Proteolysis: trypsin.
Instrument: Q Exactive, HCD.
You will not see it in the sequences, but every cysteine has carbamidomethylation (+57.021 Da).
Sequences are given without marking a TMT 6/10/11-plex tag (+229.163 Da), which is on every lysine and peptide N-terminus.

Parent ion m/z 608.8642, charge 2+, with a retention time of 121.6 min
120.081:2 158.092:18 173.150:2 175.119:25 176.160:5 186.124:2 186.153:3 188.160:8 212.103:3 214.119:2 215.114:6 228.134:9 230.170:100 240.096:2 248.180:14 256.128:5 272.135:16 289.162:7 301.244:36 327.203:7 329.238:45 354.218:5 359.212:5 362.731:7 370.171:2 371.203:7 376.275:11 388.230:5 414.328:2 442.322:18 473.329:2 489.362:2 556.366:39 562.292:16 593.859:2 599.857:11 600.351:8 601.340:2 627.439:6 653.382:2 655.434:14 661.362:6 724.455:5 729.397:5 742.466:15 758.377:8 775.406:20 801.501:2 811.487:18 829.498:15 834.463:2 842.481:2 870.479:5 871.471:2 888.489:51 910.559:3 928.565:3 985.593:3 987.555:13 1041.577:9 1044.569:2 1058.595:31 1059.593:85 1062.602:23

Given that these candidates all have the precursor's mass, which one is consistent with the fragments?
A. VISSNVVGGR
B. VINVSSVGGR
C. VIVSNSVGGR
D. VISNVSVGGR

Option B.

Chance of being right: 99%
Marked peaks: intact tag (230.170); y9 (888.489); b1 (329.238); b3 (556.366); a1 (301.244); y1 (175.119); y8 (775.406); b6-18 (811.487); y1-17 (158.092); b2 (442.322); y3-17 (272.135); y6 (562.292); b5 (742.466); b6 (829.498); b4 (655.434); precursor-18^2 (599.857); int IN (228.134); precursor-17^2 (600.351); y8-17 (758.377); y3 (289.162); y4-17 (371.203); int INV (327.203); a4 (627.439); y2-17 (215.114); y7 (661.362); y4 (388.230); b5-18 (724.455); y9-18 (870.479); b7 (928.565); b8 (985.593); b7-18 (910.559); a2 (414.328); a6 (801.501); int NV-28 (186.124); int NV (214.119); y9-17 (871.471)